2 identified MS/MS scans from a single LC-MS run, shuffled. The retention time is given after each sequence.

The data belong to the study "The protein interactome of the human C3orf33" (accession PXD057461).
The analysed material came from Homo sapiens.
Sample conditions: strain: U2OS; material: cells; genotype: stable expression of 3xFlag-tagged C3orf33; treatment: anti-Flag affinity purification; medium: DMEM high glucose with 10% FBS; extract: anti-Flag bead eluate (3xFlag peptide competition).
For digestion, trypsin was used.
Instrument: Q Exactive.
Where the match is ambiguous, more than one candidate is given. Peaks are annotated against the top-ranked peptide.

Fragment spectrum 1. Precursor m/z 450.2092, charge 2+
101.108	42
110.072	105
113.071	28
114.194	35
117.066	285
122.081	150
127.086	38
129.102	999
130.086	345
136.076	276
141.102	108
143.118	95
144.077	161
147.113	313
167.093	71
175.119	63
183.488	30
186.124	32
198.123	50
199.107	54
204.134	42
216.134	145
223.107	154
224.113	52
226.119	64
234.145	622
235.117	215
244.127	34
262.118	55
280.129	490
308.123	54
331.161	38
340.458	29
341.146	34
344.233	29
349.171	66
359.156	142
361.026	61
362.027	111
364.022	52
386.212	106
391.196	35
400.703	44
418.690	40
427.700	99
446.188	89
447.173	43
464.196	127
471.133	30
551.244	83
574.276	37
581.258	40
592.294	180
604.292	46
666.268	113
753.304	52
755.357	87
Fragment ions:
y1-18: 129.102
y2: 234.145
a2: 280.129
y1-17: 130.086
y1: 147.113
a1: 117.066
Imm-Y: 136.076
y5: 592.294
y2-18: 216.134
internal-KDD: 359.156
y4: 464.196
b5: 666.268
y4-18: 446.188
y6: 755.357
b4: 551.244
y3: 349.171
b2: 308.123
b6: 753.304
y4-17: 447.173
Imm-K: 101.108
y3-18: 331.161
y5-18: 574.276
internal-KD: 244.127
Candidate: [Carbamidomethyl]-SYKDDSK - highly likely, 90%
Eluted at 6.6 min

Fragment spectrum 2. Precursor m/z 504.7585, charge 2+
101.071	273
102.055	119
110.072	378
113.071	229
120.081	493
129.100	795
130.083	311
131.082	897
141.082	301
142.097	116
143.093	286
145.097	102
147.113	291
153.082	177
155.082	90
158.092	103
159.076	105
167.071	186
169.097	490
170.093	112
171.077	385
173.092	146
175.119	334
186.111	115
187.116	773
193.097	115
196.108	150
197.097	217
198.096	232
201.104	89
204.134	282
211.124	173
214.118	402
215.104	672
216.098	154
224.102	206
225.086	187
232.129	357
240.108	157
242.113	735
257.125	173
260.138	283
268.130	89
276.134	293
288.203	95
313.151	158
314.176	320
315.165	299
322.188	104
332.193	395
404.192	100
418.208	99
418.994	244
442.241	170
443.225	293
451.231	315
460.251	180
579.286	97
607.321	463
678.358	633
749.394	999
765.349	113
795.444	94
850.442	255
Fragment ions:
y7: 749.394
a1: 131.082
b2-18: 242.113
y6: 678.358
Imm-F: 120.081
y5: 607.321
y3: 332.193
a2: 232.129
y3-17: 315.165
y4-17: 443.225
y1: 147.113
y2: 204.134
Imm-Q: 101.071
y8: 850.442
y4: 460.251
y4-18: 442.241
b3-18: 313.151
b1: 159.076
internal-FQQ: 404.192
internal-AAFQ: 418.208
Candidate: [Carbamidomethyl]-TTAAFQQGK - highly likely, 90%
Eluted at 12.7 min